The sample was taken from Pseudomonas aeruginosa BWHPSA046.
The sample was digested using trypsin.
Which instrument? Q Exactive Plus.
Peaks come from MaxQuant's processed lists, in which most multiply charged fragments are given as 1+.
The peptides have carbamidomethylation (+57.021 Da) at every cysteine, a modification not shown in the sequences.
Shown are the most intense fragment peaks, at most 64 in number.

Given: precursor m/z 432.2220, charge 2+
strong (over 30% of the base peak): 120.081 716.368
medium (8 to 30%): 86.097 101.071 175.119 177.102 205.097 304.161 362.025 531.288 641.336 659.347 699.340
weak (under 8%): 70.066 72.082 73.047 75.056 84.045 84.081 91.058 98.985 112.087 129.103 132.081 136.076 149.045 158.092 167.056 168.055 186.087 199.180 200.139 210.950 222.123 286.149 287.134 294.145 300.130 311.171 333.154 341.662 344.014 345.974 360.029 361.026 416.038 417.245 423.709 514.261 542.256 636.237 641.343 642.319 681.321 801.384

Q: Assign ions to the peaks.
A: 175.119 -> y1 | 304.161 -> y2 | 417.245 -> y3 | 531.288 -> y4 | 659.347 -> y5 | 716.368 -> y6 | 205.097 -> b2 | 333.154 -> b3 | 158.092 -> y1-NH3 | 286.149 -> y2-H2O | 287.134 -> y2-NH3 | 514.261 -> y4-NH3 | 641.336 -> y5-H2O | 642.319 -> y5-NH3 | 699.340 -> y6-NH3 | 177.102 -> a2 | 423.709 -> parent-NH3 2+ | 186.087 -> int. GQ | 300.130 -> int. GQN | 84.045 -> E-H2O immonium | 86.097 -> L/I immonium | 101.071 -> Q immonium | 112.087 -> R-NH3 immonium | 120.081 -> F immonium

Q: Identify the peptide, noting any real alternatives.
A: FGQNIER - high, 99%

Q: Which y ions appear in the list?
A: y1, y2, y3, y4, y5 and y6.

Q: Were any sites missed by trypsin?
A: None were missed.

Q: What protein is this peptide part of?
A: D-amino acid dehydrogenase 1 (dadA1, Q9HTQ0), residues 220 to 226.

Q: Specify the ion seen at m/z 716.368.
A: mz=716.368; ion=y6; description=the last 6 residues (GQNIER), charge 1+